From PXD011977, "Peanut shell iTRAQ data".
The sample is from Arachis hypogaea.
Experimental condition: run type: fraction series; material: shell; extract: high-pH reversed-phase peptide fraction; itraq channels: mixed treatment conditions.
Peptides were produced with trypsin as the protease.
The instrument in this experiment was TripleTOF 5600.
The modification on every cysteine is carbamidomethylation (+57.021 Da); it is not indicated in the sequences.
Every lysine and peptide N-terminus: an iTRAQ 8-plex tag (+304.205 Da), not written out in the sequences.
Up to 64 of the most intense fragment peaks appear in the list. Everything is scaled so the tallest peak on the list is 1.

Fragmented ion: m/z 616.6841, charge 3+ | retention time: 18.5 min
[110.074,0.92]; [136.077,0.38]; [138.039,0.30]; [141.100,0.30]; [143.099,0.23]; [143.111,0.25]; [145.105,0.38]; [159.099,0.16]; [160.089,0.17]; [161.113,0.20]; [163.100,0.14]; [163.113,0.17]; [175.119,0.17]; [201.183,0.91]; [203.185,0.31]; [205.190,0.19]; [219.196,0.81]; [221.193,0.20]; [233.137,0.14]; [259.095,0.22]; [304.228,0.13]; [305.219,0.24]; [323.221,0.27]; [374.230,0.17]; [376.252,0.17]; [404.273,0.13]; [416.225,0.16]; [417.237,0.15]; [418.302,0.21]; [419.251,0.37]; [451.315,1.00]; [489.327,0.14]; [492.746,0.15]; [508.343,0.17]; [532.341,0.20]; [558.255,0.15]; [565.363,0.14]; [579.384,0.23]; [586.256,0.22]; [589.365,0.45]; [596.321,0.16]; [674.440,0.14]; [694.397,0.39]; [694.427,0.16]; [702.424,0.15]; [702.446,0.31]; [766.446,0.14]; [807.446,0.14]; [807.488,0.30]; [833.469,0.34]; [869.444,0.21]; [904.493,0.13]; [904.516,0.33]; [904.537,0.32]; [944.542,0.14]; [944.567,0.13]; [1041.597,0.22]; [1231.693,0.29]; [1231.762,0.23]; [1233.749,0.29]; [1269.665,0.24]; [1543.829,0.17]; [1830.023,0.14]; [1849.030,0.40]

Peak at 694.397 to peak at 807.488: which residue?
They sit 113.091 apart, and that matches leucine or isoleucine (L/I) (residue mass 113.084).

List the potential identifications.
NIGIMAHIDAGK (near certain)

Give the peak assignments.
451.315 = y1+ | 508.343 = y2+ | 579.384 = y3+ | 694.397 = y4+ | 807.488 = y5+ | 944.542 = y6+ | 419.251 = b1+ | 532.341 = b2+ | 589.365 = b3+ | 702.446 = b4+ | 904.516 = b6+ | 1041.597 = b7+ | 110.074 = Imm-H

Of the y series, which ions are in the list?
y1, y2, y3, y4, y5 and y6.

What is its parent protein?
Elongation factor G, chloroplastic (Ahy_B01g053859, A0A445ASQ8), residues 96 to 107 (not unique: other genes encoding it, 1).

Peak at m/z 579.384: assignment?
m/z: 579.384 | Ion: y3+ | Description: the last 3 residues (AGK), charge 1+

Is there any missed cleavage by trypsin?
Zero.